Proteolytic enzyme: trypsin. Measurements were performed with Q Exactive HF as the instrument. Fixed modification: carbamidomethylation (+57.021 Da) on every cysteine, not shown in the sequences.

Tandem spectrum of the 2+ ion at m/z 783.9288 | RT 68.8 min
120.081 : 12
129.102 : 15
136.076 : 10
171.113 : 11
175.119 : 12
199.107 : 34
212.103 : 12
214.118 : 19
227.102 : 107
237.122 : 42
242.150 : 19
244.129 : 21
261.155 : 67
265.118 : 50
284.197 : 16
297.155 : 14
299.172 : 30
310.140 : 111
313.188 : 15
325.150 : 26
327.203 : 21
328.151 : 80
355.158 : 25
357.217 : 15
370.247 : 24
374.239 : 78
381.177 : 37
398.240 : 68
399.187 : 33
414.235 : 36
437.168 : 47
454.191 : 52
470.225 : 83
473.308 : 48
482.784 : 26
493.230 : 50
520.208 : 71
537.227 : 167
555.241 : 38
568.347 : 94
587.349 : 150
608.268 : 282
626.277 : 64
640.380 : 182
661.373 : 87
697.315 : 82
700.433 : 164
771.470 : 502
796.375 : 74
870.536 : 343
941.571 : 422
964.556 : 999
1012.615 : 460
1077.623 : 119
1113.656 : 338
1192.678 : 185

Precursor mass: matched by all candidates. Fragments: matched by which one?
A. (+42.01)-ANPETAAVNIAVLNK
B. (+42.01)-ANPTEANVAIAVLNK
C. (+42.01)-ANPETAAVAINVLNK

(+42.01)-ANPETAAVAINVLNK (C). Match counts for b and y ions: 14 for A, 8 for B and 16 for C.

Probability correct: 99%
Assignments:
| m/z | ion |
|---|---|
| 771.470 | y7 |
| 1012.615 | y10 |
| 941.571 | y9 |
| 870.536 | y8 |
| 1113.656 | y11 |
| 608.268 | b6-H2O |
| 537.227 | b5-H2O |
| 700.433 | y6 |
| 587.349 | y5 |
| 310.140 | internal PET-H2O |
| 227.102 | internal PE |
| 661.373 | y13-H2O++ |
| 470.225 | internal PETAA |
| 697.315 | b7 |
| 328.151 | internal PET |
| 374.239 | y3 |
| 796.375 | b8 |
| 398.240 | internal VAIN |
| 261.155 | y2 |
| 626.277 | b6 |
| 454.191 | b4 |
| 473.308 | y4 |
| 437.168 | b4-NH3 |
| 555.241 | b5 |
| 199.107 | internal PE-CO |
| 399.187 | internal PETA |
| 299.172 | internal AIN |
| 325.150 | b3 |
| 327.203 | internal INV |
| 244.129 | y2-NH3 |
| 214.118 | internal NV |
| 242.150 | internal AAV |
| 284.197 | internal VAI |
| 129.102 | y1-H2O |
| 313.188 | internal AAVA |
| 357.217 | y3-NH3 |
| 297.155 | a3 |
| 212.103 | internal NP |
| 171.113 | internal AV |